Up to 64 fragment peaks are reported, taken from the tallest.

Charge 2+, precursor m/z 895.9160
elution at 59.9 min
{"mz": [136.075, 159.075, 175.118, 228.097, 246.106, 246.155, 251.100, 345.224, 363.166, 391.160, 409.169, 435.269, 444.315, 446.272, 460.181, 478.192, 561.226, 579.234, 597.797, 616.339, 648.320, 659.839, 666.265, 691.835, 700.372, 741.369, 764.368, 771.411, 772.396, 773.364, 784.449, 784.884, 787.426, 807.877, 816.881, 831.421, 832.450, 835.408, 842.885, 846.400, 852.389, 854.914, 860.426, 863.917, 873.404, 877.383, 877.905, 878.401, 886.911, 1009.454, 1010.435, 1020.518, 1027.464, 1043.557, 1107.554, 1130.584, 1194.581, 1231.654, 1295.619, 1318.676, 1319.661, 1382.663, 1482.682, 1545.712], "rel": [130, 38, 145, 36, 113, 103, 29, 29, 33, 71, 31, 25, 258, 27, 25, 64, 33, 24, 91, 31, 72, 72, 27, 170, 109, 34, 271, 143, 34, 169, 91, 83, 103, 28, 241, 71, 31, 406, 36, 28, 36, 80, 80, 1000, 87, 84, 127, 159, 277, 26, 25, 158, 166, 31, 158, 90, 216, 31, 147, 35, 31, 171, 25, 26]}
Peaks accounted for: 136.075 = immonium Y, 159.075 = b2, 175.118 = y1, 228.097 = b3-H2O, 246.106 = b3, 246.155 = y2, 251.100 = int(SY), 345.224 = y3, 391.160 = b4-H2O, 409.169 = b4, 446.272 = y4, 478.192 = b5-H2O, 579.234 = b6-H2O, 597.797 = y11++, 648.320 = y12++, 659.839 = y13-CH4SO++, 666.265 = b7-H2O, 691.835 = y13++, 700.372 = y7-CH4SO, 741.369 = y14-CH4SO++, 764.368 = y7, 771.411 = y8-CH4SO, 773.364 = y14++, 784.884 = y15-CH4SO++, 807.877 = y15-H2O++, 816.881 = y15++, 835.408 = y8, 852.389 = y16++, 863.917 = p-CH4SO++, 886.911 = p-H2O++, 1009.454 = b10-H2O, 1010.435 = b10-NH3, 1020.518 = y9, 1027.464 = b10, 1043.557 = y10-CH4SO, 1107.554 = y10, 1130.584 = y11-CH4SO, 1194.581 = y11, 1295.619 = y12, 1382.663 = y13, 1545.712 = y14
Putative IDs:
1. SASYSTSSK[+57.0215]AGM[+15.9949]NTVAR	90%
Modifications: carbamidomethylation on K9 and oxidation on M12; Calculated monoisotopic mass: 1789.8265 Da; Error: -5.0 ppm; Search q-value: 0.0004; Precursor neutral mass: 1789.817 Da

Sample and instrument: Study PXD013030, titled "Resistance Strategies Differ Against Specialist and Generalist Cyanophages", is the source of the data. Conditions of this sample: organism: Synechococcus; treatment: cyanophage infection. Proteins were digested with trypsin. Mass spectrometer Q Exactive, fragmentation HCD.